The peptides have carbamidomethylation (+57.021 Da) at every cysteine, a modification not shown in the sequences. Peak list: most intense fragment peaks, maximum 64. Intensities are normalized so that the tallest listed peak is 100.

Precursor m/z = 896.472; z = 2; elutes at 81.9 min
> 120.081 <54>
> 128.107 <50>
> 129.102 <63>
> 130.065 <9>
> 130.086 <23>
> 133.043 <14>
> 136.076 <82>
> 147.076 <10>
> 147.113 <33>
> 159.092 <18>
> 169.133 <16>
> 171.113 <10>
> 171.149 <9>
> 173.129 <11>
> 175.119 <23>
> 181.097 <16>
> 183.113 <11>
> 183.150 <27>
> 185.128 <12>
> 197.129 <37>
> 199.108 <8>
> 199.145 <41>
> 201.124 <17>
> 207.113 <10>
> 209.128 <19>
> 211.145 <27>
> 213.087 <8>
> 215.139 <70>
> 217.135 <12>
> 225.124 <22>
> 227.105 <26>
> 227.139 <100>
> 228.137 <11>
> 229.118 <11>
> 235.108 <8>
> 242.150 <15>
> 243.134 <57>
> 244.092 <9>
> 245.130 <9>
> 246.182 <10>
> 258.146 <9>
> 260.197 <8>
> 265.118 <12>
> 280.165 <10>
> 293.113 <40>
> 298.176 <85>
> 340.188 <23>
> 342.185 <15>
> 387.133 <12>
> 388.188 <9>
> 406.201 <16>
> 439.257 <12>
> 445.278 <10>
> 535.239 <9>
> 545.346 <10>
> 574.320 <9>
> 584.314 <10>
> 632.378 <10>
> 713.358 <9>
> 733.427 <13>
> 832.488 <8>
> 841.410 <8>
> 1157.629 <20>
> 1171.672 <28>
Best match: [Acetyl]-IAAYCPELVTSWIVK, probability 85%
Mods: acetylation on the N-terminus
Elemental formula: C84H130N18O23S
Monoisotopic mass: 1790.9277 Da
Intensity explained: 47%
Bonds covered: 9 of 14
From protein: Lipoprotein (TDE_2390, Q73JM7)
Position in protein: 178-192
Stretches of unproven order: I1-A2, Y4-C5, P6-L8, W12-I13
Peak assignments:
ion	m/z
y1 +K	147.11
y2 +V	246.18
y4 +WI	545.35
y5 +S	632.38
y6 +T	733.43
y7 +V	832.49
y10 +PEL	1171.67
b2 +[Acetyl]-IA	227.14
b3 +A	298.18
y1-H2O	129.10
y1-NH3	130.09
b2-H2O	209.13
b3-H2O	280.17
a1	128.11
a2	199.15
internal-PEL	340.19
internal-CPE	387.13
internal-PELV	439.26
imm C(cam)	133.04
imm Y	136.08
imm W	159.09

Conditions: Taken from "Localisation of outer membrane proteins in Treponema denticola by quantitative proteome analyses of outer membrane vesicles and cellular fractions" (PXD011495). Sample organism: Treponema denticola ATCC 35405. Conditions of this sample: strain: ATCC 35405. The protein sample was treated with trypsin for digestion. How were the spectra acquired? On Q Exactive, using HCD.